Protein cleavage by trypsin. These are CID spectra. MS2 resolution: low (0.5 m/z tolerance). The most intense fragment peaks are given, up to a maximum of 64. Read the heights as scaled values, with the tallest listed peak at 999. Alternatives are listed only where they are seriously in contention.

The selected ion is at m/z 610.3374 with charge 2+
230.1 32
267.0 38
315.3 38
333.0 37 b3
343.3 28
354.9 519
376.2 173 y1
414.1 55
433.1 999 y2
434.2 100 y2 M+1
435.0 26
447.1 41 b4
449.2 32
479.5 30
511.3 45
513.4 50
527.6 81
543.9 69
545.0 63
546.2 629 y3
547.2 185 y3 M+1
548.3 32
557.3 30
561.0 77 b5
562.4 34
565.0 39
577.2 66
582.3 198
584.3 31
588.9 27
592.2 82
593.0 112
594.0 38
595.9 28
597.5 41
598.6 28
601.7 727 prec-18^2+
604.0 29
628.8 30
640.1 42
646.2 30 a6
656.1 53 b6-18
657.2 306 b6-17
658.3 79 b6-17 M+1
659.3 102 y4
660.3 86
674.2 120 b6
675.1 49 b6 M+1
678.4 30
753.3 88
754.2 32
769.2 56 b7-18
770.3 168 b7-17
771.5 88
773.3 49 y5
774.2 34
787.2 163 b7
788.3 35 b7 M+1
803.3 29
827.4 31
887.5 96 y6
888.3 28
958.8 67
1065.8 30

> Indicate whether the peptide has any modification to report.
Yes. Reportable: carbamidomethylation on C1 and a TMT 6/10/11-plex tag on K9.

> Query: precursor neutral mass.
In daltons, 1218.660, from (m/z − 1.00728) × 2.

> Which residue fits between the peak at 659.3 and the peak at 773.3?
Spacing 114.0 -> asparagine (N), residue mass 114.0.

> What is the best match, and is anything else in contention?
C(cam)TANNLLGK(tmt), probability 99%

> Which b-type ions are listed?
b3, b4, b5, b6 and b7.